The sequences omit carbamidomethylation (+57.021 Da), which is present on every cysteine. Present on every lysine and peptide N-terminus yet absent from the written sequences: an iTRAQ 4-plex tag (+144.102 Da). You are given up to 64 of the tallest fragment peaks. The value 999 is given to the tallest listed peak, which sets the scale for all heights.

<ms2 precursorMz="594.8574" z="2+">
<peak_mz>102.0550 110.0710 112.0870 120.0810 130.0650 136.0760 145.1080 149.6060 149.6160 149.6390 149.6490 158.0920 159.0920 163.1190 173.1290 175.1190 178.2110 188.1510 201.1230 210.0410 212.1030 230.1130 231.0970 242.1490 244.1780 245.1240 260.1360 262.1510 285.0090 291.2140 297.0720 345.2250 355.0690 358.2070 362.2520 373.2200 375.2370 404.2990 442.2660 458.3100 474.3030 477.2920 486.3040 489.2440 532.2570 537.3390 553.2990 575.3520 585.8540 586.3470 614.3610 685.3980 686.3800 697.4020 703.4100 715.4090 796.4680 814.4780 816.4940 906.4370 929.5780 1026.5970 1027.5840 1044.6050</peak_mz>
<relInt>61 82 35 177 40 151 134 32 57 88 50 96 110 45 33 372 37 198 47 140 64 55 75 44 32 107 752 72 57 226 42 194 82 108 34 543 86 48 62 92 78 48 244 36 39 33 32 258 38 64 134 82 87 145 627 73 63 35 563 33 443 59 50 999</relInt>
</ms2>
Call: DIIQTVLSR
Assignment confidence: firm, 99%
Modified residues: only the fixed ones | Molecular formula: C49[13C]3H93N14[15N]O16 | Precursor error: +0.6 ppm | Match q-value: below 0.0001 | Protein's organism: Mus musculus | Neutral mass: 1187.700 Da | Order not fixed by the main ion series: none
Ion assignments: 112.09 R-NH3 immonium, 145.11 tag ion, 158.09 y1-NH3, 173.13 TV-CO internal, 175.12 y1, 201.12 TV internal, 212.10 QT-H2O internal, 230.11 QT internal, 242.15 IQ internal, 245.12 y2-NH3, 260.14 b1, 262.15 y2, 345.23 a2, 358.21 y3-NH3, 373.22 b2, 375.24 y3, 442.27 IQTV internal, 458.31 a3, 474.30 y4, 486.30 b3, 575.35 y5, 585.85 p-H2O^2, 586.35 p-NH3^2, 614.36 b4, 685.40 y6-H2O, 686.38 y6-NH3, 697.40 b5-H2O, 703.41 y6, 715.41 b5, 796.47 b6-H2O, 814.48 b6, 816.49 y7, 929.58 y8

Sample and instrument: Derived from Mus musculus. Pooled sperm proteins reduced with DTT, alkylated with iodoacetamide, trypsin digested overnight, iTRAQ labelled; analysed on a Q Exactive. Experimental condition: material: sperm; itraq mix: Cmtm4 knockout and wild type. The proteins had been digested by trypsin. Recorded on Q Exactive.